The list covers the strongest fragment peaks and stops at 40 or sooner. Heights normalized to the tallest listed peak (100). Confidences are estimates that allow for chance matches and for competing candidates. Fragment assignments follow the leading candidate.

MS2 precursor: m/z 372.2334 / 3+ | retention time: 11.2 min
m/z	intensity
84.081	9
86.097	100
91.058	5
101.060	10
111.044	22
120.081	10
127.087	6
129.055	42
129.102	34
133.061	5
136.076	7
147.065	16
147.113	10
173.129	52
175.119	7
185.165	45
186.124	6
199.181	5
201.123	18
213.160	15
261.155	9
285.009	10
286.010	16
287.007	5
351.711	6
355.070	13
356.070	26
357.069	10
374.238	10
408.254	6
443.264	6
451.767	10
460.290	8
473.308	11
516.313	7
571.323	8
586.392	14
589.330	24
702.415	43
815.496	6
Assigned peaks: 84.081 (immonium K-NH3), 86.097 (immonium L/I), 129.102 (y1-H2O+), 147.113 (y1+), 173.129 (internal-LS-CO), 185.165 (a2+), 186.124 (internal-GK), 201.123 (internal-LS), 213.160 (b2+), 351.711 (y6++), 408.254 (y7++), 443.264 (y4-NH3+), 451.767 (y8++), 460.290 (y4+), 571.323 (y5-H2O+), 589.330 (y5+), 702.415 (y6+), 815.496 (y7+)
Ranked matches:
1. VLSLIEQGKK [99%]
Mods: none; Molecular formula: C50H91N13O15; Calculated mass: 1113.6758 Da; Share of listed intensity explained: 61%; Cleavages seen: 6 of 9

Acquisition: The protein sample was treated with trypsin for digestion. Tandem mass spectra were obtained on Q Exactive HF.